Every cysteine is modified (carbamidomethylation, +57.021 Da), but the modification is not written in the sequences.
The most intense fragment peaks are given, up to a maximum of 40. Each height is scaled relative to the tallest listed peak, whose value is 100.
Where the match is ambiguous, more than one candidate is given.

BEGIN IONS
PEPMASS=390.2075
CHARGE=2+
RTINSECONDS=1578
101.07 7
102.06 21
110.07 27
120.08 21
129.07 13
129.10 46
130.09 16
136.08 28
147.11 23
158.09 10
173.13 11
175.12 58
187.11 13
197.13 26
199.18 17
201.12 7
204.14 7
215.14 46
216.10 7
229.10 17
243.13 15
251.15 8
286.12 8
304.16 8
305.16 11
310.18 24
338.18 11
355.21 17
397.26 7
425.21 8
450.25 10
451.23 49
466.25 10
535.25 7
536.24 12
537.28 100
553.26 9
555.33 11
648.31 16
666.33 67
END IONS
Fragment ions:
ion	m/z
y1+	175.12
y4+	450.25
y5+	537.28
y6+	666.33
b2+	243.13
y1-NH3+	158.09
y2-NH3+	305.16
y6-H2O+	648.31
a2+	215.14
int. GA-CO	101.07
int. GA	129.07
int. SGA	216.10
E immonium	102.06
F immonium	120.08
Leading candidate: IESGAFR (confidence 0.50) or LESGAFR (confidence 0.50)

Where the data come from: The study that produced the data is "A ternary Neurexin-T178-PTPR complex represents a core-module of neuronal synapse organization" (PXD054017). The study's record names Mus musculus and Rattus norvegicus. Cleaved with trypsin. Spectra were acquired by HCD fragmentation.